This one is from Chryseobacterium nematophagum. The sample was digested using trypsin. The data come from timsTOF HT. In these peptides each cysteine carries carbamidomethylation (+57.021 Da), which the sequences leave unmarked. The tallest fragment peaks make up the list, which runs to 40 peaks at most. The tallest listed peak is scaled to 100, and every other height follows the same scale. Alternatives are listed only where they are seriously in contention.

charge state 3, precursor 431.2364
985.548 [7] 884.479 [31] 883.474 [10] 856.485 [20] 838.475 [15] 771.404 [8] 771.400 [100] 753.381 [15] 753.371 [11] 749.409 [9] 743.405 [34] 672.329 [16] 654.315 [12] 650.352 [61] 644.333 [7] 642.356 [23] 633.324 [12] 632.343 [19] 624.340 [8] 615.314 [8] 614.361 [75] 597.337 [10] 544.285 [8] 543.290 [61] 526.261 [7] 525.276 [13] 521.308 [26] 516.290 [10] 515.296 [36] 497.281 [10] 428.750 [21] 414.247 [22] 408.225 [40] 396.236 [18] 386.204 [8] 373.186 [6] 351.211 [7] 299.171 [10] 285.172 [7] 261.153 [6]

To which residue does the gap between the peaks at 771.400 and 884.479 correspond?
Observed difference: 113.079. Matching residue: leucine or isoleucine (L/I). Residue mass: 113.084.

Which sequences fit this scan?
RKEEVEIFNK
Assignment confidence: firm

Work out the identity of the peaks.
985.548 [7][unknown] 884.479 [31][b7] 883.474 [10][unknown] 856.485 [20][a7] 838.475 [15][unknown] 771.404 [8][unknown] 771.400 [100][b6] 753.381 [15][b6-H2O] 753.371 [11][unknown] 749.409 [9][unknown] 743.405 [34][a6] 672.329 [16][unknown] 654.315 [12][unknown] 650.352 [61][y5] 644.333 [7][unknown] 642.356 [23][b5] 633.324 [12][y5-NH3] 632.343 [19][y5-H2O] 624.340 [8][b5-H2O] 615.314 [8][unknown] 614.361 [75][a5] 597.337 [10][unknown] 544.285 [8][unknown] 543.290 [61][b4] 526.261 [7][b4-NH3] 525.276 [13][b4-H2O] 521.308 [26][y4] 516.290 [10][unknown] 515.296 [36][a4] 497.281 [10][unknown] 428.750 [21][unknown] 414.247 [22][b3] 408.225 [40][y3] 396.236 [18][b3-H2O] 386.204 [8][b6++] 373.186 [6][unknown] 351.211 [7][unknown] 299.171 [10][unknown] 285.172 [7][unknown] 261.153 [6][y2]

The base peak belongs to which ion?
The annotation at m/z 771.400 is b6, which stands for the first 6 residues (RKEEVE), charge 1+.

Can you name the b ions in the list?
b3, b4, b5, b6 and b7.

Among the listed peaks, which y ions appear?
y2, y3, y4 and y5.